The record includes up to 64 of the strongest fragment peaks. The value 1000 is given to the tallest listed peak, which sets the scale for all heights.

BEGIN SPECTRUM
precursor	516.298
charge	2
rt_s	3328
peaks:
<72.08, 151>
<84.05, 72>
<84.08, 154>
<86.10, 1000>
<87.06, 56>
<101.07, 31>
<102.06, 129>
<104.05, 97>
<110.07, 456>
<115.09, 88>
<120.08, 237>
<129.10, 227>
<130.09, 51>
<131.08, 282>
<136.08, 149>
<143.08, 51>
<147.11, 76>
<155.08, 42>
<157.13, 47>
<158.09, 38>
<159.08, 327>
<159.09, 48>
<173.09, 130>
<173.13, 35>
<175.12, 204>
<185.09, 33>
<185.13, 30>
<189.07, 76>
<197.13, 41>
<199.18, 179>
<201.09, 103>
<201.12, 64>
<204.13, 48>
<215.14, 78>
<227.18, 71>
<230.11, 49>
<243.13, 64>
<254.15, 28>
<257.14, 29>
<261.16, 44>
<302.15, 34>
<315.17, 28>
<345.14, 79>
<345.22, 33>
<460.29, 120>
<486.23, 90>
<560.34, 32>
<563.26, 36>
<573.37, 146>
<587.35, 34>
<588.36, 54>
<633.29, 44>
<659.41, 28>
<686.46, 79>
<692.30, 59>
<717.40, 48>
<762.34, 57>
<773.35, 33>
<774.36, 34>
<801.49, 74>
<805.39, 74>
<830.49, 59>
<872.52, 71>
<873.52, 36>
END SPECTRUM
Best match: SAADIITLAR picked at isotope +1 [probable]; else MGLALTAINK [outside chance]
Mods: none
Formula: C44H79N13O15
Share of listed intensity explained: 38%
Measured neutral mass: 1030.581 Da (M+1 peak)
Ions assigned, taking the likeliest candidate: Imm-L/I at 86.10, a2 at 131.08, y1-NH3 at 158.09, b2 at 159.08, y1 at 175.12, b3 at 230.11, b4 at 345.14, y4 at 460.29, y5 at 573.37, y6 at 686.46, y7 at 801.49, y8 at 872.52

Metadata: Biological source: Felis catus. Tissue homogenized in 8 M urea, reduced (TCEP), alkylated (iodoacetamide), trypsin digested, C18 cleaned; nanoLC DDA on Q Exactive HF, mostly 4 h gradients, three replicate runs per tissue. Conditions of this sample: material: brain tissue; health: healthy. Digestion of the proteins employed trypsin. How were the spectra acquired? On Q Exactive HF, using HCD.